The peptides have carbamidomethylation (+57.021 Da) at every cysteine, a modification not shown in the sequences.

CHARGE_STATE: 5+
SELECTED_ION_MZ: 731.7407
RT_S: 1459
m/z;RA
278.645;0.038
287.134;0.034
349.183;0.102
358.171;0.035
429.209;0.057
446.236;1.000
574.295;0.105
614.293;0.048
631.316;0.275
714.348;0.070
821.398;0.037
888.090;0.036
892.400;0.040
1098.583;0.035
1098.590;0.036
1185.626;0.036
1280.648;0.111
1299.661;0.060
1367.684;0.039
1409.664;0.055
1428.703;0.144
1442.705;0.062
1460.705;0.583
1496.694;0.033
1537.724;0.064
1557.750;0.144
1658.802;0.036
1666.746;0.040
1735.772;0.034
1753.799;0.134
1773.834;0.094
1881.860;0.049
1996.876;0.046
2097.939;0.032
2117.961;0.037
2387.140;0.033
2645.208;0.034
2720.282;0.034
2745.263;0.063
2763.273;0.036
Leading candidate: NKDASKNLNLSNEETDQSEIRMSGTCTGQPSSR (high)
Elemental formula: C143H240N48O60S2
Calculated mass: 3653.6646 Da
Organism: Homo sapiens
Observed mass: 3653.667 Da
Order not shown by the fragments: N1-D3, S5-L10, I20-R21, M22-G24, C26-T27, S31-R33
Ions assigned: y3 +SSR 349.183, y4 +P 446.236, y5 +Q 574.295, y6 +G 631.316, y8 +CT 892.400, y14 1537.724, y15 +E 1666.746, y16 +S 1753.799, y17 +Q 1881.860, y18 +D 1996.876, y19 +T 2097.939, b3 +NKD 358.171, b4 +A 429.209, b10 1098.590, b11 +S 1185.626, b12 +N 1299.661, b13 +E 1428.703, b14 +E 1557.750, b15 +T 1658.802, b16 +D 1773.834, b19 +QSE 2117.961, b21 +IR 2387.140, b24³⁺ +MSG 888.090, b25 +T 2763.273, y5-H2O²⁺ 278.645, y6-NH3 614.293, y7-H2O 714.348, y16-H2O 1735.772, b15-NH3²⁺ 821.398, b24-NH3 2645.208, b25-H2O 2745.263, int. TGQ 287.134

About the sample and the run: Organism: Homo sapiens. The enzyme used for digestion was trypsin. MS/MS on Q Exactive, fragmentation by HCD.